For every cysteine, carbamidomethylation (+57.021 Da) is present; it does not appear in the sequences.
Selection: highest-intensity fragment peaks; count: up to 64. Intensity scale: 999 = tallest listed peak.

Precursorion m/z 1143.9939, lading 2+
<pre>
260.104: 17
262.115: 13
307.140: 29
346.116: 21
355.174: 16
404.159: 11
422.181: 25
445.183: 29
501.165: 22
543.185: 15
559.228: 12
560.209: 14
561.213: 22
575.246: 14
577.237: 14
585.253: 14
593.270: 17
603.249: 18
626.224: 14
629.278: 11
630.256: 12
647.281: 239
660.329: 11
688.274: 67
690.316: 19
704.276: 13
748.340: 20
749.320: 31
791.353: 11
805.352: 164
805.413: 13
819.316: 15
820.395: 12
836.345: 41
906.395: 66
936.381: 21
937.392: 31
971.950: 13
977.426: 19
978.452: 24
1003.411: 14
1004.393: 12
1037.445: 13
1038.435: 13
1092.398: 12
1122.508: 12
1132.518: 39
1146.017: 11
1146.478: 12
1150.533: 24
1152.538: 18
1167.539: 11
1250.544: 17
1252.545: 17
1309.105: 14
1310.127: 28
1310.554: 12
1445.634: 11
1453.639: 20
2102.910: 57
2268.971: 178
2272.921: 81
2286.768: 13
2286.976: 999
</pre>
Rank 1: NACVDQFTTLCATGTPENCK (0.99)
PTMs: only the fixed ones; Precursor mass error: +0.8 ppm; Matched intensity: 65%; Bonds covered: 13 of 19; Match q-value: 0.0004; Protein: Xanthine dehydrogenase/oxidase (Xdh, Q00519); Position in protein: 1310-1329; Precursor neutral mass: 2285.973 Da; Residues whose order the peaks leave open: N1-C3, F7-T8, P16-N18, C19-K20
Fragment annotation: [(307.14, "y2"), (346.12, "b3"), (404.16, "y3-NH3"), (445.18, "b4"), (543.19, "b5-NH3"), (560.21, "b5"), (629.28, "y5-H2O"), (630.26, "y5-NH3"), (647.28, "y5"), (688.27, "b6"), (748.34, "y6"), (791.35, "y14-H2O++"), (805.35, "y7"), (906.40, "y8"), (936.38, "b8"), (977.43, "y9"), (1037.45, "b9"), (1132.52, "b10-H2O"), (1150.53, "b10"), (1250.54, "y11"), (1310.55, "b11"), (2286.98, "parent")]

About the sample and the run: The material is from Mus musculus. Sample conditions: material: sperm from caudal epididymis; time: 8 weeks old; multiplexed genotypes: Tmem232 knockout and wild type. Digestion: trypsin. The instrument in this experiment was timsTOF Pro. Charge deconvolution was applied to those fragments whose charge was readable.